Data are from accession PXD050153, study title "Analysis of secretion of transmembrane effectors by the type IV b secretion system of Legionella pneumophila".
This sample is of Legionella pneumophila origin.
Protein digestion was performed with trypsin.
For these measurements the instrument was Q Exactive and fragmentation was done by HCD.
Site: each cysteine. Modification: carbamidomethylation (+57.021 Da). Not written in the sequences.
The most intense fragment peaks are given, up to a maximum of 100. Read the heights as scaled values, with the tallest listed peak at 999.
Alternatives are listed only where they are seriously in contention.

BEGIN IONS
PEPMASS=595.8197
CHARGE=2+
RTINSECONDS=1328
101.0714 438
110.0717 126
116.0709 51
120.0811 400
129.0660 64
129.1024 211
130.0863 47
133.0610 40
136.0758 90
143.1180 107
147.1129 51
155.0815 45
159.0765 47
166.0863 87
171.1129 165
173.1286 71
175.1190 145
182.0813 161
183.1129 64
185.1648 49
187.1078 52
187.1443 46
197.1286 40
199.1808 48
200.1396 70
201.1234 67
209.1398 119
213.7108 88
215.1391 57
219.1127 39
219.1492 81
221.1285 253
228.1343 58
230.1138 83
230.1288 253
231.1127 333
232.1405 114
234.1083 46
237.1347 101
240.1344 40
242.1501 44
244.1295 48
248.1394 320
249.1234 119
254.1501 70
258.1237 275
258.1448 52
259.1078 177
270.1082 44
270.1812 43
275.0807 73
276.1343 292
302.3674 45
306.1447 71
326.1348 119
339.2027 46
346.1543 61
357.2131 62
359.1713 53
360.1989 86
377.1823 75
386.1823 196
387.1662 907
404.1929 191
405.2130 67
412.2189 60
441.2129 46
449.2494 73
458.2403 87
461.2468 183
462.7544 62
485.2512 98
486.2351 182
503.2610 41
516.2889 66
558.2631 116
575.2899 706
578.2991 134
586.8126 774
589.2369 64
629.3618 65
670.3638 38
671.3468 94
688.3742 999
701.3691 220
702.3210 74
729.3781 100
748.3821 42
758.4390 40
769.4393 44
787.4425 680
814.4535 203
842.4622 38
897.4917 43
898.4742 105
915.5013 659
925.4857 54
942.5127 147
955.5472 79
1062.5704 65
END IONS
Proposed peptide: QFQVLNTQGR [secure]
Chemical formula: C51H83N17O16 | Calculated monoisotopic mass: 1189.6204 Da | Mass error: +3.8 ppm | Share of listed intensity explained: 60% | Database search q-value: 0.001 | Stretches of unproven order: none
Fragment assignments:
| m/z | ion |
|---|---|
| 101.0714 | a1 |
| 120.0811 | imm(F) |
| 175.1190 | y1 |
| 200.1396 | QV-CO internal |
| 228.1343 | QV internal |
| 230.1138 | TQ internal |
| 232.1405 | y2 |
| 248.1394 | a2 |
| 258.1237 | b2-H2O |
| 259.1078 | b2-NH3 |
| 276.1343 | b2 |
| 360.1989 | y3 |
| 386.1823 | b3-H2O |
| 387.1662 | b3-NH3 |
| 404.1929 | b3 |
| 449.2494 | y8-H2O²⁺ |
| 461.2468 | y4 |
| 485.2512 | b4-H2O |
| 486.2351 | b4-NH3 |
| 503.2610 | b4 |
| 558.2631 | y5-NH3 |
| 575.2899 | y5 |
| 586.8126 | precursor-H2O²⁺ |
| 670.3638 | y6-H2O |
| 671.3468 | y6-NH3 |
| 688.3742 | y6 |
| 769.4393 | y7-H2O |
| 787.4425 | y7 |
| 897.4917 | y8-H2O |
| 898.4742 | y8-NH3 |
| 915.5013 | y8 |
| 1062.5704 | y9 |